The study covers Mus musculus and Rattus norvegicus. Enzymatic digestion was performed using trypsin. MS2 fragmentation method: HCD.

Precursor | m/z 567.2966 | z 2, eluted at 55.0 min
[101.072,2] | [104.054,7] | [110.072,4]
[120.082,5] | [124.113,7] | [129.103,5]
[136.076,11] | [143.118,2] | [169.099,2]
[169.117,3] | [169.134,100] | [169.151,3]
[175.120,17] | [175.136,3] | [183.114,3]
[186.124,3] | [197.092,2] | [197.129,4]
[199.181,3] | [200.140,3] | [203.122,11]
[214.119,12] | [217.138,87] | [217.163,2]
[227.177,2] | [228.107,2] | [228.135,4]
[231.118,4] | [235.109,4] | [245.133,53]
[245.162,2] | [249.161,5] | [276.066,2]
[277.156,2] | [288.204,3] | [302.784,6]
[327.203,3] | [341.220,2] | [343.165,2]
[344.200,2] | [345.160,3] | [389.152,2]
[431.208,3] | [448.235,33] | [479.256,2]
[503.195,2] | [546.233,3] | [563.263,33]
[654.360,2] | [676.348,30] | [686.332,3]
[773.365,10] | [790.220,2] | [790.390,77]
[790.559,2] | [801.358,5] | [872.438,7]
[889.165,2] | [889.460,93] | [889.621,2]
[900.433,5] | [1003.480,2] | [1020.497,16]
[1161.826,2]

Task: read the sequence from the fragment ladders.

A neutral mass of 1132.579 Da follows from the precursor at m/z 567.2966 with charge 2+.

We read the y series from the C-terminus, starting from water plus a proton (19.018):
y1 175.120: +156.102 = R
y2 288.204: +113.084 = L/I
y3 448.235: +160.031 = C(+57.02)
y4 563.263: +115.028 = D
y5 676.348: +113.085 = L/I
y6 790.390: +114.042 = N
y7 889.460: +99.070 = V
y8 1020.497: +131.037 = M
Delta (MH+ - last y): 113.09 = L/I

b ladder from the N-terminus, baseline proton = 1.007:
b2 245.133: +244.126 = perhaps F + P, or L/I + M (order unknown)
b3 344.200: +99.067 = V

The peptide matched here is LMVNLDC[+57.0215]IR; its mass is calculated as 1132.573 Da. Note that the steps do not separate L from I.

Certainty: 99%
Assigned peaks:
104.054	imm M
175.120	y_1
186.124	internal VN-28
200.140	internal NL-28
203.122	internal MV-28
214.119	internal VN
217.138	a_2
228.135	internal NL
231.118	internal MV
245.133	b_2
276.066	internal DC[+57.0215]
288.204	y_2
327.203	internal VNL
343.165	internal NLD
344.200	b_3
345.160	internal MVN
389.152	internal LDC[+57.0215]
431.208	y_3-17
448.235	y_3
503.195	internal NLDC[+57.0215]
546.233	y_4-17
563.263	y_4
676.348	y_5
773.365	y_6-17
790.390	y_6
872.438	y_7-17
889.460	y_7
1003.480	y_8-17
1020.497	y_8